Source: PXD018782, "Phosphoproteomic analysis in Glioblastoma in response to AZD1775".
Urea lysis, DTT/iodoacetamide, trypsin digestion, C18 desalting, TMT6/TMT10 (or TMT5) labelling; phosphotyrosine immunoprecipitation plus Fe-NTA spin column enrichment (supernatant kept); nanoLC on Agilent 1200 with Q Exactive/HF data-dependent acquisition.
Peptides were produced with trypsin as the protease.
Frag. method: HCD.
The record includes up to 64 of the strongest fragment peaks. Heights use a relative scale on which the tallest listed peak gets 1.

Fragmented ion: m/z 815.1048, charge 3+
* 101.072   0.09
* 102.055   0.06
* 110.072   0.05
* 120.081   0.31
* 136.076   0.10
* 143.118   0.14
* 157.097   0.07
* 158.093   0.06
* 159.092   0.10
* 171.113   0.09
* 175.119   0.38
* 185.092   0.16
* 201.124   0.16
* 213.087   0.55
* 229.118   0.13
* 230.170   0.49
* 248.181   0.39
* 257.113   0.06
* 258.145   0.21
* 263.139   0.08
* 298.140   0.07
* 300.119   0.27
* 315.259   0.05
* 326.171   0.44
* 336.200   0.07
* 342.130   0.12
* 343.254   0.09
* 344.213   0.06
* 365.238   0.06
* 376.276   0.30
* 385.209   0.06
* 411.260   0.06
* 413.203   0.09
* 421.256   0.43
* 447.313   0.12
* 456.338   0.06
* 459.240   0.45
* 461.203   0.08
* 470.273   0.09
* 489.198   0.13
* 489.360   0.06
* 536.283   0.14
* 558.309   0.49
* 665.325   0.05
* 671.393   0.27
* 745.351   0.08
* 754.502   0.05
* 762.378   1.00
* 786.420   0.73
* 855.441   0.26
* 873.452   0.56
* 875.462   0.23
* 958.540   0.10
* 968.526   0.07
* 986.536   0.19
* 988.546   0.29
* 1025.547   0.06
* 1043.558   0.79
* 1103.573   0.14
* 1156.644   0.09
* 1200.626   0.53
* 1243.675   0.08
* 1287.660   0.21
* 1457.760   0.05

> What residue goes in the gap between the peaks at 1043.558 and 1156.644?
That is a gap of 113.086, so it matches leucine or isoleucine (L/I) (residue mass 113.084).

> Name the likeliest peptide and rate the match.
1) [TMT6plex]-NDVLDSLGISPDLLPEDFVR (prob. 99%)

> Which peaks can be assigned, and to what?
102.06  immonium E
120.08  immonium F
143.12  internal-LG-28
157.10  internal-SP-28
158.09  y1-17
171.11  internal-LG
175.12  y1
185.09  internal-SP
201.12  internal-SL
213.09  internal-PD
229.12  internal-LD
230.17  cleaved tag
258.15  internal-SLG
300.12  internal-SPD
326.17  internal-PDL
342.13  internal-PED
344.21  b1
413.20  internal-ISPD
421.26  y3
459.24  b2
489.20  internal-PEDF
536.28  y4
558.31  b3
665.33  y5
671.39  b4
745.35  y6-17
762.38  y6
786.42  b5
855.44  b6-18
873.45  b6
875.46  y7
958.54  a7
968.53  b7-18
986.54  b7
988.55  y8
1025.55  b8-18
1043.56  b8
1103.57  y9
1156.64  b9
1200.63  y10
1243.68  b10
1287.66  y11
1457.76  y13